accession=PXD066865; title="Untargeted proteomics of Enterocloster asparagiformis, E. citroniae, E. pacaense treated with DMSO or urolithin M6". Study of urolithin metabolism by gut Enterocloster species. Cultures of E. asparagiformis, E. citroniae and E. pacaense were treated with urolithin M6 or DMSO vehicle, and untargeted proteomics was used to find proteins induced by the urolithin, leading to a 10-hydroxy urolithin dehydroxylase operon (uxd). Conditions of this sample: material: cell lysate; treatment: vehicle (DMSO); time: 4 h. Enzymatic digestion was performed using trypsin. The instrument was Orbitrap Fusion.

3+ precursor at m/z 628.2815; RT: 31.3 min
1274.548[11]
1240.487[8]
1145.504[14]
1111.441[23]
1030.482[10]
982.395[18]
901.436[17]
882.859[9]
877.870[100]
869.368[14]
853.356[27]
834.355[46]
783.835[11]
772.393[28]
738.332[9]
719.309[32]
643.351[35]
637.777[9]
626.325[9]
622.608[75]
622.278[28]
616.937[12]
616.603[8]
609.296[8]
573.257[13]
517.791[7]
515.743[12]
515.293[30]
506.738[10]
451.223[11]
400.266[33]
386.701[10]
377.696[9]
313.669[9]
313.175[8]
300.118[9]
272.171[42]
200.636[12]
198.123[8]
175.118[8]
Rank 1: KSTEYEDEEEQDKPR 0.99
Theoretical neutral mass: 1881.8228 Da
Intensity explained: 91%
Cleavages seen: 14 of 14
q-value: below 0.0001
Protein: Cell division protein SepF (sepF, A0A3E2VI42)
Species: Enterocloster citroniae
Assigned peaks:
m/z 175.12: y1
m/z 272.17: y2
m/z 400.27: y3
m/z 200.64: y3++
m/z 515.29: y4
m/z 643.35: y5
m/z 772.39: y6
m/z 386.70: y6++
m/z 901.44: y7
m/z 451.22: y7++
m/z 1030.48: y8
m/z 515.74: y8++
m/z 1145.50: y9
m/z 573.26: y9++
m/z 1274.55: y10
m/z 637.78: y10++
m/z 719.31: y11++
m/z 783.84: y12++
m/z 834.36: y13++
m/z 877.87: y14++
m/z 738.33: b6
m/z 853.36: b7
m/z 982.40: b8
m/z 1111.44: b9
m/z 1240.49: b10
m/z 626.33: y5-NH3
m/z 313.18: y5-H2O++
m/z 313.67: y5-NH3++
m/z 377.70: y6-H2O++
m/z 506.74: y8-H2O++
m/z 198.12: b2-H2O
m/z 622.28: prec-H2O+++
m/z 622.61: prec-NH3+++